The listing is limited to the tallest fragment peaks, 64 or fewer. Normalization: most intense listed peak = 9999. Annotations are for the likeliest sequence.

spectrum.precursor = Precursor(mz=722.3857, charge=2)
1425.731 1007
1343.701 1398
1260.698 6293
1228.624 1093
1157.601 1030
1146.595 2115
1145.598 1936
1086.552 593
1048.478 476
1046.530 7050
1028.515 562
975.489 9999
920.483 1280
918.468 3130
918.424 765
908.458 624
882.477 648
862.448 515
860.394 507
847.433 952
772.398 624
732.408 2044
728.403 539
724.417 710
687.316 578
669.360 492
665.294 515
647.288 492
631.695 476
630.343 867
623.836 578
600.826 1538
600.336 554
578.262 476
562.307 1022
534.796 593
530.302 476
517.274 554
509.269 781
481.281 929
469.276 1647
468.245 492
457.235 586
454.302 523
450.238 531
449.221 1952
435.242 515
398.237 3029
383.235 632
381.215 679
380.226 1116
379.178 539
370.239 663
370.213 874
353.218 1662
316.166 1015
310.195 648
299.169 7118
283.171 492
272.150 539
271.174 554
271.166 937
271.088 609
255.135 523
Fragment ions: 271.174 [a3+], 299.169 [b3+], 380.226 [b4-H2O+], 381.215 [b4-NH3+], 398.237 [b4+], 449.221 [y4+], 469.276 [b5+], 509.269 [b6-NH3+], 562.307 [y5+], 732.408 [y7+], 882.477 [b10+], 918.468 [y9+], 975.489 [y10+], 1028.515 [y11-H2O+], 1046.530 [y11+], 1145.598 [y12+], 1146.595 [y12+ iso1]
Putative peptide: ANLVAGGEGLIAC[Carbamidomethyl]AK (0.99)
Chemical formula: C61H106N18O20S; Calculated monoisotopic mass: 1442.7551 Da; Precursor error: +1.2 ppm; Intensity explained: 54%; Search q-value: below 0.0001; Protein: Sensor protein DivL (divL, Q9RQQ9); Species: Caulobacter vibrioides; Observed mass: 1442.757 Da

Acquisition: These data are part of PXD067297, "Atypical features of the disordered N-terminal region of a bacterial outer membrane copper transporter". Species sampled: Caulobacter vibrioides NA1000. Recorded for this sample: strain: NA1000; medium: PYE. Cleavage enzyme: trypsin. Instrument = timsTOF Pro.